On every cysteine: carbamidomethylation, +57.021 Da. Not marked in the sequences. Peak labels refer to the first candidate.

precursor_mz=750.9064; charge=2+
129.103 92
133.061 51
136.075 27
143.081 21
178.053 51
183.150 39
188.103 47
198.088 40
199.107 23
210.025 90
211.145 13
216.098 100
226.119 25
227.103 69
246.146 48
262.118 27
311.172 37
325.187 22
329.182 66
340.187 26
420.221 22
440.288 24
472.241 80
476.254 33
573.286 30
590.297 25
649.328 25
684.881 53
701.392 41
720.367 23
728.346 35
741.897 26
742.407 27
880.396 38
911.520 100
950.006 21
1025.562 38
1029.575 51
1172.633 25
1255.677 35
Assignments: 133.061 y1, 246.146 y2, 472.241 y4, 573.286 y5, 701.392 y6, 911.520 y8, 1025.562 y9, 1172.633 y10, 216.098 b2, 329.182 b3, 476.254 b4, 590.297 b5, 1029.575 b9, 1255.677 b11, 684.881 b12 2+, 198.088 b2-H2O, 311.172 b3-H2O, 188.103 a2, 741.897 prec-H2O 2+, 183.150 internal PI-CO, 199.107 internal TP, 211.145 internal PI, 227.103 internal PE, 262.118 internal FN, 325.187 internal NPI, 340.187 internal PEI, 440.288 internal PIKT
Proposed sequence: NTLFNPIKTPEIN, 99%
Modifications: none; Molecular formula: C68H109N17O21; Calculated monoisotopic mass: 1499.7984 Da; Cleavages seen: 9 of 12; From protein: Sulfide:quinone oxidoreductase, mitochondrial (sqor, Q54DK1); Location: 440-452; Species: Dictyostelium discoideum

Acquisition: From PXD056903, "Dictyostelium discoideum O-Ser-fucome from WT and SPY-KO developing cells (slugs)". Origin (species): Dictyostelium discoideum. Experimental condition: strain: AX3; genotype: wild type; treatment: immunoprecipitation with anti-O-Ser-fucose antibody; extract: anti-FOS immunoprecipitate. Protease for the digest: trypsin. The instrument in this experiment was Q Exactive Plus; ions were fragmented by HCD.